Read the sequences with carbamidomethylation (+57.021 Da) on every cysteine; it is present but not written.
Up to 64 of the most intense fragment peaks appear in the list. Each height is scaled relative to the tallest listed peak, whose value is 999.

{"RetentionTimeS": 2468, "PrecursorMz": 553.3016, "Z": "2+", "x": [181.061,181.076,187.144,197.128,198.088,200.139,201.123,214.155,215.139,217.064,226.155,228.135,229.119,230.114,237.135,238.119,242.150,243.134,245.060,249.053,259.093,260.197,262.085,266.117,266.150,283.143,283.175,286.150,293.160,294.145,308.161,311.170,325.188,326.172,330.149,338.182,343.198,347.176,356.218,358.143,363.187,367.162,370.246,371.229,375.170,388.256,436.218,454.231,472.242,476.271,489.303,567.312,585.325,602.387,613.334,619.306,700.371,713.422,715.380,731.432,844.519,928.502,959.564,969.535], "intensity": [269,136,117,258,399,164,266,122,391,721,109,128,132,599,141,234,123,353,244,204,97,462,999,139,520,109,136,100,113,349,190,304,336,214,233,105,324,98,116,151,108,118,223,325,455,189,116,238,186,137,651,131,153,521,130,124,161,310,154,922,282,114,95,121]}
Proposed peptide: M[Oxidation]NIELTQLK (prob. 99%)
Modified residues: oxidation on M1 | Elemental formula: C47H84N12O16S | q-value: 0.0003
Fragment annotation:
y2: 260.197
y3: 388.256
y4: 489.303
y5: 602.387
y6: 731.432
y7: 844.519
b2: 262.085
b3: 375.170
y3-H2O: 370.246
y3-NH3: 371.229
y6-H2O: 713.422
b2-CH4SO: 198.088
b2-NH3: 245.060
b3-CH4SO: 311.170
b3-NH3: 358.143
a3: 347.176
int LTQ-H2O: 325.188
int LTQ: 343.198
int IEL: 356.218
int ELTQ: 472.242

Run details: Organism of origin: Homo sapiens. Conditions of this sample: material: cells (anti-HA immunoprecipitate); genotype: empty vector; treatment: GFP control; medium: DMEM high glucose with 10% FBS; extract: anti-HA pull-down, on-bead tryptic digest. The enzyme used for digestion was trypsin. How were the spectra acquired? On Q Exactive, using HCD.